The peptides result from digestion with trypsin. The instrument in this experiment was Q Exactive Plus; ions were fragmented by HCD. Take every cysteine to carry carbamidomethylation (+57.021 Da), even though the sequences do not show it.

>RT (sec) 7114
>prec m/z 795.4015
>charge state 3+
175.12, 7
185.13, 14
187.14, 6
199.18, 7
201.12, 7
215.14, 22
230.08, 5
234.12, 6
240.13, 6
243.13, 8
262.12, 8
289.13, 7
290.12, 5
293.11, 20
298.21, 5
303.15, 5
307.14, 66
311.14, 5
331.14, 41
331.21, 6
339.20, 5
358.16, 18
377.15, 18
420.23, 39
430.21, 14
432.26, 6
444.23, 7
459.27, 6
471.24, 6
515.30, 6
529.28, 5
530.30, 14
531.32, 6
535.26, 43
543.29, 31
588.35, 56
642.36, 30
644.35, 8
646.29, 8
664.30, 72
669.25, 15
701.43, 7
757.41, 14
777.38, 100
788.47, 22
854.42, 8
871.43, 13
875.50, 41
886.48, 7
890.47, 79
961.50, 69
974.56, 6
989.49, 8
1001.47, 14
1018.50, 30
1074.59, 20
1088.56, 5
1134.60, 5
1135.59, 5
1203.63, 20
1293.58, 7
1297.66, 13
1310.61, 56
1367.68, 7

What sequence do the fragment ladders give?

A neutral mass of 2383.183 Da follows from the precursor at m/z 795.4015 with charge 3+.

y series, C-terminal residue first, counted from water plus a proton (19.018):
y2 307.14: +288.12 = a gap that could be C(+57.02) + K
y3 420.23: +113.09 = L/I
y4 535.26: +115.03 = D
y5 664.30: +129.04 = E
y6 777.38: +113.08 = L/I
y7 890.47: +113.09 = L/I
y8 961.50: +71.03 = A
y9 1074.59: +113.09 = L/I
y10 1203.63: +129.04 = E
The last y ion falls 1180.56 short of MH+, which corresponds to a stretch of undetermined residues

From a start of one proton (1.007), the b ions read from the N-terminal end:
b(n) 331.14: +330.13 = a stretch of undetermined residues
b(n) 444.23: +113.09 = L/I
b(n) 543.29: +99.06 = V
b(n) 642.36: +99.07 = V
b(n) 871.43: +229.07 = a gap that could be D + N
b(n) 1018.50: +147.07 = F
b(n) 1310.61: +292.11 = a gap that could be E + Y

Across the two ladders, b 1018.50 to the complement of y 1203.63: 163.07 = Y

Result: <330.13>LVV<229.07>FYELALLEDL<288.12>, incomplete where a mass is shown. Each L may be isoleucine.

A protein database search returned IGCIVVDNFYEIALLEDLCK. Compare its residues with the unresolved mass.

330.13 Da is IGC[Carbamidomethyl], whose residues add up to 330.136.
229.07 Da is DN, whose residues add up to 229.070.
288.12 Da is C[Carbamidomethyl]K, whose residues add up to 288.126.
Calculated mass 2383.180 Da; observed 2383.183 Da.

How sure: 99%
Ion assignments:
307.14: y2
420.23: y3
535.26: y4
664.30: y5
777.38: y6
890.47: y7
961.50: y8
1074.59: y9
1203.63: y10
331.14: b3
444.23: b4
543.29: b5
642.36: b6
871.43: b8
1018.50: b9
1310.61: b11
289.13: y2-H2O
290.12: y2-NH3
646.29: y5-H2O
529.28: y9-NH3++
854.42: b8-NH3
1001.47: b9-NH3
1293.58: b11-NH3
303.15: a3
515.30: a5
185.13: internal-IA
215.14: internal-EI-CO
230.08: internal-DN
234.12: internal-NF-CO
243.13: internal-EI
262.12: internal-NF
293.11: internal-YE
298.21: internal-IAL
311.14: internal-FY
358.16: internal-LED
377.15: internal-DNF
430.21: internal-GCIV
471.24: internal-LLED